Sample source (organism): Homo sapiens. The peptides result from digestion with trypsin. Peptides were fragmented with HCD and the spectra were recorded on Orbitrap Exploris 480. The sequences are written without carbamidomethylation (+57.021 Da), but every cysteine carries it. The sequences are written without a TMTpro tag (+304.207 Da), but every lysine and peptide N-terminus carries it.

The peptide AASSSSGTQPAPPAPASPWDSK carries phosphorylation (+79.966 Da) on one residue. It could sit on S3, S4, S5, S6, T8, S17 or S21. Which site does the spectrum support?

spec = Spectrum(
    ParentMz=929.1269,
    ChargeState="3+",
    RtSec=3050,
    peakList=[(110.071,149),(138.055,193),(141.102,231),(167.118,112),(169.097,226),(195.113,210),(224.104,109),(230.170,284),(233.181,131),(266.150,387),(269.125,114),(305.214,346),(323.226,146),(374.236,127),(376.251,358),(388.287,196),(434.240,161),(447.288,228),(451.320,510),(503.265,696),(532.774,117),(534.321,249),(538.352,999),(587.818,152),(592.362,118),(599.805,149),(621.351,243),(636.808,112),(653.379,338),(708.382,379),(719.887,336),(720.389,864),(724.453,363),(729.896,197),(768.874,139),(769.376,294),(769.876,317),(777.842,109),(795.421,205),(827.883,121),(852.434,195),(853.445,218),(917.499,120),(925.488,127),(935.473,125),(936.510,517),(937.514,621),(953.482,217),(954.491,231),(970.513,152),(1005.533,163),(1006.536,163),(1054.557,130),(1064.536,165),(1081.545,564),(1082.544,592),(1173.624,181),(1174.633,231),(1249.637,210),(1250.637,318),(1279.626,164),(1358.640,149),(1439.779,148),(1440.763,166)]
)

Take y2 at 538.352, y3 at 653.379 and y5 at 936.510: this evidence fits S17 and not S21. S17, not T8, is consistent with b8 at 953.482, b9 at 1081.545 and b11 at 1249.637. Modification at S17 explains b8 at 953.482, b9 at 1081.545 and b11 at 1249.637; modification at S6 does not. Localized to S17: AASSSSGTQPAPPAPAS(ph)PWDSK.

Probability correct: 99%
Peaks accounted for: int. PA-28 at 141.102, int. PP-28 at 167.118, int. PA at 169.097, int. PP at 195.113, int. PAP at 266.150, cleaved tag at 305.214, b1 at 376.251, int. PAPPA at 434.240, b2 at 447.288, y1 at 451.320, y6-98^2 at 503.265, b3 at 534.321, y2 at 538.352, b4 at 621.351, y3 at 653.379, b5 at 708.382, y11-98^2 at 719.887, y11^2 at 768.874, b6 at 795.421, b7 at 852.434, a8 at 925.488, b8-18 at 935.473, y5 at 936.510, b8 at 953.482, b8+i at 954.491, y6-98 at 1005.533, y6-98+i at 1006.536, b9 at 1081.545, b9+i at 1082.544, y8-98 at 1173.624, y8-98+i at 1174.633, b11 at 1249.637, b11+i at 1250.637